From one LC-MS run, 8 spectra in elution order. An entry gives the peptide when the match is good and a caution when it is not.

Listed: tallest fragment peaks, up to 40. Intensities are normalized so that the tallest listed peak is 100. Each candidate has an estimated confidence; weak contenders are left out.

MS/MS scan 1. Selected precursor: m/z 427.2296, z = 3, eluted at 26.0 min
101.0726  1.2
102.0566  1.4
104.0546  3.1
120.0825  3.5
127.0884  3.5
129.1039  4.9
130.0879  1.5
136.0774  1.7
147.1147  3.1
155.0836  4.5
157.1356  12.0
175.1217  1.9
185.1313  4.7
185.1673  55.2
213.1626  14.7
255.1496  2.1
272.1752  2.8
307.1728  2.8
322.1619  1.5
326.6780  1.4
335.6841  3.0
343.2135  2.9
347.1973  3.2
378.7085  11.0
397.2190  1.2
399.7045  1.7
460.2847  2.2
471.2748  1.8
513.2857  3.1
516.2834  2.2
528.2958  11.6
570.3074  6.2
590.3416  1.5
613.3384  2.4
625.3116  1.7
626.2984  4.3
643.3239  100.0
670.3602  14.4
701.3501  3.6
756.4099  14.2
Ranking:
1. MKTTTEQIAEK | 0.90
Explained peaks:
101.0726  1.2 = ?
102.0566  1.4 = E immonium
104.0546  3.1 = M immonium
120.0825  3.5 = ?
127.0884  3.5 = ?
129.1039  4.9 = y1-18
130.0879  1.5 = y1-17
136.0774  1.7 = ?
147.1147  3.1 = y1
155.0836  4.5 = ?
157.1356  12.0 = ?
175.1217  1.9 = ?
185.1313  4.7 = ?
185.1673  55.2 = ?
213.1626  14.7 = ?
255.1496  2.1 = ?
272.1752  2.8 = ?
307.1728  2.8 = ?
322.1619  1.5 = ?
326.6780  1.4 = ?
335.6841  3.0 = ?
343.2135  2.9 = ?
347.1973  3.2 = y3
378.7085  11.0 = ?
397.2190  1.2 = ?
399.7045  1.7 = ?
460.2847  2.2 = y4
471.2748  1.8 = ?
513.2857  3.1 = ?
516.2834  2.2 = ?
528.2958  11.6 = ?
570.3074  6.2 = ?
590.3416  1.5 = ?
613.3384  2.4 = ?
625.3116  1.7 = ?
626.2984  4.3 = ?
643.3239  100.0 = ?
670.3602  14.4 = ?
701.3501  3.6 = ?
756.4099  14.2 = ?

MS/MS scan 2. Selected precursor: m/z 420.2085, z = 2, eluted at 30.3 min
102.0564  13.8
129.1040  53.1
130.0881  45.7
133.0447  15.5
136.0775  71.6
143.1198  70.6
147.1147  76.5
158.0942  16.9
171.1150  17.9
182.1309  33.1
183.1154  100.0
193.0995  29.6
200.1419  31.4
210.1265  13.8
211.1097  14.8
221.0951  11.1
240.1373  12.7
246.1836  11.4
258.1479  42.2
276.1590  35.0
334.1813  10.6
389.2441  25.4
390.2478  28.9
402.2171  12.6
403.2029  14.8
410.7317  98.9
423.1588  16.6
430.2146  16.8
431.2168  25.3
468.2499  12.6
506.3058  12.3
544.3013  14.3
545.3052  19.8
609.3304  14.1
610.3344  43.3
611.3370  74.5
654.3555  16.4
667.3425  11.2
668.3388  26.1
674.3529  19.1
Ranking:
1. M(+15.99)SVEMVK | 0.70
2. MSVEM(+15.99)VK | 0.20
Localization is not certain.
Explained peaks (top candidate):
102.0564  13.8 = E immonium
129.1040  53.1 = y1-18
130.0881  45.7 = y1-17
133.0447  15.5 = ?
136.0775  71.6 = ?
143.1198  70.6 = ?
147.1147  76.5 = y1
158.0942  16.9 = ?
171.1150  17.9 = ?
182.1309  33.1 = ?
183.1154  100.0 = ?
193.0995  29.6 = ?
200.1419  31.4 = ?
210.1265  13.8 = ?
211.1097  14.8 = ?
221.0951  11.1 = ?
240.1373  12.7 = ?
246.1836  11.4 = y2
258.1479  42.2 = ?
276.1590  35.0 = ?
334.1813  10.6 = ?
389.2441  25.4 = ?
390.2478  28.9 = ?
402.2171  12.6 = ?
403.2029  14.8 = ?
410.7317  98.9 = ?
423.1588  16.6 = ?
430.2146  16.8 = ?
431.2168  25.3 = ?
468.2499  12.6 = ?
506.3058  12.3 = ?
544.3013  14.3 = ?
545.3052  19.8 = ?
609.3304  14.1 = ?
610.3344  43.3 = ?
611.3370  74.5 = ?
654.3555  16.4 = ?
667.3425  11.2 = ?
668.3388  26.1 = ?
674.3529  19.1 = y6-18

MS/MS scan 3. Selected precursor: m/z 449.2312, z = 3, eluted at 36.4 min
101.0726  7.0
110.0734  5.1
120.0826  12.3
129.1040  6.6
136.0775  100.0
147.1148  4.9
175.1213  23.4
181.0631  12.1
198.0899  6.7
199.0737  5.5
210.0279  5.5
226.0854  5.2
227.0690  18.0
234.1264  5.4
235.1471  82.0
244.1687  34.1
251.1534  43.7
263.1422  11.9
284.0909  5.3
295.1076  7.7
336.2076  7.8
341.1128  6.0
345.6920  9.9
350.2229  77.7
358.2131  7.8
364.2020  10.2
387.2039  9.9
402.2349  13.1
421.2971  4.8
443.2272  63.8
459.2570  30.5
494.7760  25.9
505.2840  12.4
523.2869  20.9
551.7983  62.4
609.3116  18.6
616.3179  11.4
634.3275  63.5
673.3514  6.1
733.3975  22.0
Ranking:
1. QDGGANLFRPDR | 0.99
Explained peaks:
101.0726  7.0 = a1
110.0734  5.1 = ?
120.0826  12.3 = F immonium
129.1040  6.6 = ?
136.0775  100.0 = ?
147.1148  4.9 = ?
175.1213  23.4 = y1
181.0631  12.1 = ?
198.0899  6.7 = ?
199.0737  5.5 = ?
210.0279  5.5 = ?
226.0854  5.2 = b2-18
227.0690  18.0 = b2-17
234.1264  5.4 = ?
235.1471  82.0 = ?
244.1687  34.1 = ?
251.1534  43.7 = ?
263.1422  11.9 = ?
284.0909  5.3 = b3-17
295.1076  7.7 = ?
336.2076  7.8 = ?
341.1128  6.0 = b4-17
345.6920  9.9 = y5^2
350.2229  77.7 = ?
358.2131  7.8 = ?
364.2020  10.2 = ?
387.2039  9.9 = y3
402.2349  13.1 = y6^2
421.2971  4.8 = ?
443.2272  63.8 = parent-18^3
459.2570  30.5 = y7^2
494.7760  25.9 = y8^2
505.2840  12.4 = ?
523.2869  20.9 = y9^2
551.7983  62.4 = y10^2
609.3116  18.6 = y11^2
616.3179  11.4 = ?
634.3275  63.5 = ?
673.3514  6.1 = y5-17
733.3975  22.0 = ?
Apparently also in the isolation window: YVEFNPK (2+), giving y1 147.11, y2 244.17, b2 263.14, y3 358.21, y4 505.28, y5 634.33, y6 733.40

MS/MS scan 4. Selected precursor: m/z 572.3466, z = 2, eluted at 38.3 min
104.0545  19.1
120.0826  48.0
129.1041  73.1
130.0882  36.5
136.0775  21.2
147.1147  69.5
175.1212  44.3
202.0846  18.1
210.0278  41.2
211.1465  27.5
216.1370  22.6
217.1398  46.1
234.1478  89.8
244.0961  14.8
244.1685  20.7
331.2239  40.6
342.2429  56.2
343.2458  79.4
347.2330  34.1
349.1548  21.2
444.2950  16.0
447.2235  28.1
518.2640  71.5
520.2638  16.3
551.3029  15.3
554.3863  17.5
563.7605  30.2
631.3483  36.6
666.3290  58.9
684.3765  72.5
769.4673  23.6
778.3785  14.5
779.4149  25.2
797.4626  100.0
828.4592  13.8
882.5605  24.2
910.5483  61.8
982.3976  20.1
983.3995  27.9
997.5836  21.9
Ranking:
1. LRDEGIILSK | 0.90
Explained peaks:
104.0545  19.1 = ?
120.0826  48.0 = ?
129.1041  73.1 = y1-18
130.0882  36.5 = y1-17
136.0775  21.2 = ?
147.1147  69.5 = y1
175.1212  44.3 = ?
202.0846  18.1 = ?
210.0278  41.2 = ?
211.1465  27.5 = ?
216.1370  22.6 = y2-18
217.1398  46.1 = ?
234.1478  89.8 = y2
244.0961  14.8 = ?
244.1685  20.7 = ?
331.2239  40.6 = ?
342.2429  56.2 = ?
343.2458  79.4 = ?
347.2330  34.1 = y3
349.1548  21.2 = ?
444.2950  16.0 = ?
447.2235  28.1 = ?
518.2640  71.5 = ?
520.2638  16.3 = ?
551.3029  15.3 = ?
554.3863  17.5 = ?
563.7605  30.2 = ?
631.3483  36.6 = ?
666.3290  58.9 = ?
684.3765  72.5 = b6
769.4673  23.6 = a7
778.3785  14.5 = ?
779.4149  25.2 = ?
797.4626  100.0 = b7
828.4592  13.8 = ?
882.5605  24.2 = ?
910.5483  61.8 = b8
982.3976  20.1 = ?
983.3995  27.9 = ?
997.5836  21.9 = b9

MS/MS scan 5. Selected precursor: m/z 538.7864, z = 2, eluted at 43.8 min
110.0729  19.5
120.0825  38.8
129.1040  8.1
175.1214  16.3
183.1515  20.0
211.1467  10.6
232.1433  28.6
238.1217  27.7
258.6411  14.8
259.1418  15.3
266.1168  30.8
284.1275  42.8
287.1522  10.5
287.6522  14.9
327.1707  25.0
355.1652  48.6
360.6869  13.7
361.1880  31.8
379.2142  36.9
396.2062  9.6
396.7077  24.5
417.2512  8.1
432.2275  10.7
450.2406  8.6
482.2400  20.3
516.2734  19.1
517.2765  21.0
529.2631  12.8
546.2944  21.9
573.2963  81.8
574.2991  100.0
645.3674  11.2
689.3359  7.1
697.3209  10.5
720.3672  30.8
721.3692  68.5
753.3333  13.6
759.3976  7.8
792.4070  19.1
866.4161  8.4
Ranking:
1. LPIDGTWM(+15.99)K | 0.90
Explained peaks:
110.0729  19.5 = ?
120.0825  38.8 = ?
129.1040  8.1 = y1-18
175.1214  16.3 = ?
183.1515  20.0 = a2
211.1467  10.6 = b2
232.1433  28.6 = ?
238.1217  27.7 = ?
258.6411  14.8 = ?
259.1418  15.3 = ?
266.1168  30.8 = ?
284.1275  42.8 = ?
287.1522  10.5 = ?
287.6522  14.9 = ?
327.1707  25.0 = ?
355.1652  48.6 = ?
360.6869  13.7 = ?
361.1880  31.8 = ?
379.2142  36.9 = ?
396.2062  9.6 = ?
396.7077  24.5 = ?
417.2512  8.1 = ?
432.2275  10.7 = ?
450.2406  8.6 = ?
482.2400  20.3 = y8^2
516.2734  19.1 = ?
517.2765  21.0 = y4-64
529.2631  12.8 = ?
546.2944  21.9 = ?
573.2963  81.8 = ?
574.2991  100.0 = y5-64
645.3674  11.2 = ?
689.3359  7.1 = ?
697.3209  10.5 = ?
720.3672  30.8 = ?
721.3692  68.5 = ?
753.3333  13.6 = y6
759.3976  7.8 = ?
792.4070  19.1 = ?
866.4161  8.4 = y7

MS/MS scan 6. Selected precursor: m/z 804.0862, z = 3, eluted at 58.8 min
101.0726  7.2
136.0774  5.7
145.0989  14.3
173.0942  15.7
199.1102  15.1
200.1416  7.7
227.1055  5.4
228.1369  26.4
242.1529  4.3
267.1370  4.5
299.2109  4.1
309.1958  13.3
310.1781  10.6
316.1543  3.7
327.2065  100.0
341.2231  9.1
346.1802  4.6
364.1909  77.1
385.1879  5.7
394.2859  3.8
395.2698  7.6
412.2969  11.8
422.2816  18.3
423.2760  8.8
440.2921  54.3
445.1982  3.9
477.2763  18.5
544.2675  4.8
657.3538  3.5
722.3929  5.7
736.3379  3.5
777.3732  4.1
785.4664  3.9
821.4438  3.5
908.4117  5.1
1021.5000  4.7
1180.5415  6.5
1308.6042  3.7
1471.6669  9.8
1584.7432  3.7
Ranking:
1. HIELTQITNPEIIMLEADSDK | 0.60
Explained peaks:
101.0726  7.2 = ?
136.0774  5.7 = ?
145.0989  14.3 = ?
173.0942  15.7 = ?
199.1102  15.1 = ?
200.1416  7.7 = ?
227.1055  5.4 = ?
228.1369  26.4 = ?
242.1529  4.3 = ?
267.1370  4.5 = ?
299.2109  4.1 = ?
309.1958  13.3 = ?
310.1781  10.6 = ?
316.1543  3.7 = ?
327.2065  100.0 = ?
341.2231  9.1 = ?
346.1802  4.6 = ?
364.1909  77.1 = ?
385.1879  5.7 = ?
394.2859  3.8 = ?
395.2698  7.6 = ?
412.2969  11.8 = ?
422.2816  18.3 = ?
423.2760  8.8 = ?
440.2921  54.3 = ?
445.1982  3.9 = ?
477.2763  18.5 = ?
544.2675  4.8 = ?
657.3538  3.5 = ?
722.3929  5.7 = b6
736.3379  3.5 = ?
777.3732  4.1 = y7
785.4664  3.9 = ?
821.4438  3.5 = ?
908.4117  5.1 = y8
1021.5000  4.7 = y9
1180.5415  6.5 = ?
1308.6042  3.7 = ?
1471.6669  9.8 = ?
1584.7432  3.7 = ?

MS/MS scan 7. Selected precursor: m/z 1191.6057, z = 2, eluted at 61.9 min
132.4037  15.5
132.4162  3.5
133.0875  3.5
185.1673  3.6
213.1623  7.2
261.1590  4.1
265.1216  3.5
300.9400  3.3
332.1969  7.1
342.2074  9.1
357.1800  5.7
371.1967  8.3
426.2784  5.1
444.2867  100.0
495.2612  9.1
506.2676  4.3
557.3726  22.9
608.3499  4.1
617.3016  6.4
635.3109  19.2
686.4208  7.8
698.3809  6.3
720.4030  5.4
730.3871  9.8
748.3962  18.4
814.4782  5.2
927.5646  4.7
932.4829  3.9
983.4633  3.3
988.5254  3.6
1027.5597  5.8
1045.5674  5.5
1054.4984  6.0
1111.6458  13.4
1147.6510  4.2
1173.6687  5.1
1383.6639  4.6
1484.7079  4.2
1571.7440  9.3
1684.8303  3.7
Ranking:
1. VLELNELSTSEIADEMLYANK | 0.99
Explained peaks:
132.4037  15.5 = ?
132.4162  3.5 = ?
133.0875  3.5 = ?
185.1673  3.6 = a2
213.1623  7.2 = b2
261.1590  4.1 = y2
265.1216  3.5 = ?
300.9400  3.3 = ?
332.1969  7.1 = y3
342.2074  9.1 = b3
357.1800  5.7 = ELN internal
371.1967  8.3 = ?
426.2784  5.1 = ?
444.2867  100.0 = ?
495.2612  9.1 = y4
506.2676  4.3 = ?
557.3726  22.9 = ?
608.3499  4.1 = y5
617.3016  6.4 = ?
635.3109  19.2 = ?
686.4208  7.8 = ?
698.3809  6.3 = b6
720.4030  5.4 = ?
730.3871  9.8 = ?
748.3962  18.4 = ?
814.4782  5.2 = ?
927.5646  4.7 = ?
932.4829  3.9 = ?
983.4633  3.3 = y8
988.5254  3.6 = ?
1027.5597  5.8 = ?
1045.5674  5.5 = ?
1054.4984  6.0 = y9
1111.6458  13.4 = ?
1147.6510  4.2 = ?
1173.6687  5.1 = ?
1383.6639  4.6 = y12
1484.7079  4.2 = y13
1571.7440  9.3 = y14
1684.8303  3.7 = y15

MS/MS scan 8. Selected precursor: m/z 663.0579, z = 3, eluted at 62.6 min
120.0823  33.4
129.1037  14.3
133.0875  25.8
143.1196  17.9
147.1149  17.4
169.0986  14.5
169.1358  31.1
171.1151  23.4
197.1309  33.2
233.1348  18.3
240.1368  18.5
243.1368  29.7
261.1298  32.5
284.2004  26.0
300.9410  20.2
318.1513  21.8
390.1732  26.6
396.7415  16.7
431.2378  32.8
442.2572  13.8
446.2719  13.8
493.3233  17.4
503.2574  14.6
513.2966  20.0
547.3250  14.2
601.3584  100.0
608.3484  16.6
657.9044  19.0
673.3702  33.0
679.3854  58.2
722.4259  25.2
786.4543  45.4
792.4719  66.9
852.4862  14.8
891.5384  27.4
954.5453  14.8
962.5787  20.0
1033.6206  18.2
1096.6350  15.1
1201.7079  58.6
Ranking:
1. LGIM(+15.99)IEIPAAAVLADKFAK | 0.99
Explained peaks:
120.0823  33.4 = F immonium
129.1037  14.3 = y1-18
133.0875  25.8 = ?
143.1196  17.9 = a2
147.1149  17.4 = y1
169.0986  14.5 = PA internal
169.1358  31.1 = ?
171.1151  23.4 = b2
197.1309  33.2 = ?
233.1348  18.3 = IM(+15.99)-28 internal
240.1368  18.5 = PAA internal
243.1368  29.7 = IE internal
261.1298  32.5 = IM(+15.99) internal
284.2004  26.0 = b3
300.9410  20.2 = ?
318.1513  21.8 = GIM(+15.99) internal
390.1732  26.6 = M(+15.99)IE internal
396.7415  16.7 = y7^2
431.2378  32.8 = b4
442.2572  13.8 = ?
446.2719  13.8 = y8^2
493.3233  17.4 = y4
503.2574  14.6 = IM(+15.99)IE internal
513.2966  20.0 = ?
547.3250  14.2 = ?
601.3584  100.0 = y12^2
608.3484  16.6 = y5
657.9044  19.0 = y13^2
673.3702  33.0 = b6
679.3854  58.2 = y6
722.4259  25.2 = y14^2
786.4543  45.4 = b7
792.4719  66.9 = y7
852.4862  14.8 = y16^2
891.5384  27.4 = y8
954.5453  14.8 = b9
962.5787  20.0 = y9
1033.6206  18.2 = y10
1096.6350  15.1 = ?
1201.7079  58.6 = y12

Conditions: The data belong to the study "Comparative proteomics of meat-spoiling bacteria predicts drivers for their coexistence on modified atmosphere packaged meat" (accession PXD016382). Conditions of this sample: material: bacterial cells; medium: meat simulation medium; time: exponential growth phase. The protein sample was treated with trypsin for digestion. Acquired on Q Exactive HF-X with HCD.